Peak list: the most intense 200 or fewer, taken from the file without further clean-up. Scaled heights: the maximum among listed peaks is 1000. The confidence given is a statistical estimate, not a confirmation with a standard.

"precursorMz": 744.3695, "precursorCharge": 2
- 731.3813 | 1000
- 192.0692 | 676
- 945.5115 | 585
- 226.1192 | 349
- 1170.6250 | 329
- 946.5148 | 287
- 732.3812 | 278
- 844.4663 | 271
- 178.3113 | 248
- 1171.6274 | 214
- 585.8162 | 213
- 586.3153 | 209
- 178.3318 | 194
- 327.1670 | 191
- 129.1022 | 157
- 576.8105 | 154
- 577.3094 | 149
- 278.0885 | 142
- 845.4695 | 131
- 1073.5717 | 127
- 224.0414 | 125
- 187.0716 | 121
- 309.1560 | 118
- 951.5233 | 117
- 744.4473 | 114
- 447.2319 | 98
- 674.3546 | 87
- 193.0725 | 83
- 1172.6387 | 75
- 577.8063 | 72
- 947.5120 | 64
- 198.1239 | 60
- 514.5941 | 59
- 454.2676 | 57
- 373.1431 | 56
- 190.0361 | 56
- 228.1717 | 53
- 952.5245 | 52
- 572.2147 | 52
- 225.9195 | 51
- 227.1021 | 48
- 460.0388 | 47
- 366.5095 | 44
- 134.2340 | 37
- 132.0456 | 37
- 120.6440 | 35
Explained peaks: b2 at 187.0716 | internal-PQ-CO at 198.1239 | internal-PQ at 226.1192 | internal-PQT-H2O at 309.1560 | internal-PQT at 327.1670 | y4 at 447.2319 | y12-H2O 2+ at 576.8105 | y12-H2O 2+ isotope at 577.3094 | y12-H2O 2+ 2nd isotope at 577.8063 | y12 2+ at 585.8162 | y12 2+ isotope at 586.3153 | y7 at 674.3546 | y8 at 731.3813 | y8 isotope at 732.3812 | y9 at 844.4663 | y9 isotope at 845.4695 | y10 at 945.5115 | y10 isotope at 946.5148 | y10 2nd isotope at 947.5120 | y11 at 1073.5717 | y12 at 1170.6250 | y12 isotope at 1171.6274 | y12 2nd isotope at 1172.6387
Best candidate: GEMPQTIGGGIGQSR
Confidence in the match: secure
Modifications: none
Calculated mass: 1486.7198 Da
Precursor error: +3.1 ppm
Matched intensity: 67%
Bond coverage: 8 of 14
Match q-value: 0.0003
Observed mass: 1486.724 Da

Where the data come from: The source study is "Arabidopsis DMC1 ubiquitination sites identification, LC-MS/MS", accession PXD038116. In vitro ubiquitinated recombinant DMC1 reduced with DTT, alkylated with acrylamide, FASP trypsin digestion; nanoLC (EASY-nLC 1200, C18) on Orbitrap Fusion Lumos, data-dependent HCD MS/MS. The sample: organism: Arabidopsis thaliana; material: recombinant DMC1 protein purified from Escherichia coli; treatment: in vitro ubiquitination assay. Proteolysis was carried out with trypsin. Source instrument: Orbitrap Fusion Lumos.